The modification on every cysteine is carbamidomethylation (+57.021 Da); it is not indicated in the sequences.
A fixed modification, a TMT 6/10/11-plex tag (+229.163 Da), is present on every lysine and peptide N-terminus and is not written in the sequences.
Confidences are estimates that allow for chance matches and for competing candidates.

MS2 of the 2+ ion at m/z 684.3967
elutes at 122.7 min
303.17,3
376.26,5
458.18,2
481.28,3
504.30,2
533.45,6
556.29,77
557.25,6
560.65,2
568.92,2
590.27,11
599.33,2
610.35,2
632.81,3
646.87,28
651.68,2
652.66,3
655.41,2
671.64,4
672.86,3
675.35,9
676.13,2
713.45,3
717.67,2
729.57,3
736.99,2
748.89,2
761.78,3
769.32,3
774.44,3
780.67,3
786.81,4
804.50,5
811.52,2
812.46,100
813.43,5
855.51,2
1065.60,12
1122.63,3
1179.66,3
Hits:
1) AGAGLGGVPGVGGLG (confidence 0.90)
Chemical formula: C57[13C]4H103N16[15N]O18; Share of listed intensity explained: 68%; Backbone bonds with an ion: 6 of 14; From protein: Elastin (ELN, P15502); Protein's organism: Homo sapiens; Order not shown by the fragments: A1-L5, P9-V11, L14-G15
What each peak is:
  303.17 y4+
  556.29 y7+ +PGV
  655.41 y8+ +V
  769.32 y10+ +GG
  599.33 b5+
  713.45 b7+ +GG
  812.46 b8+ +V
  1065.60 b11+ +PGV
  1122.63 b12+ +G
  1179.66 b13+ +G
  458.18 a4+
  675.35 parent-H2O++
  557.25 y7+ isotope
  813.43 b8+ isotope

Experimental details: Material from Homo sapiens was analysed. The proteins underwent trypsin digestion. Data were collected with CID fragmentation on Orbitrap Fusion. Fragments were measured at unit resolution, so match them within 0.5 m/z.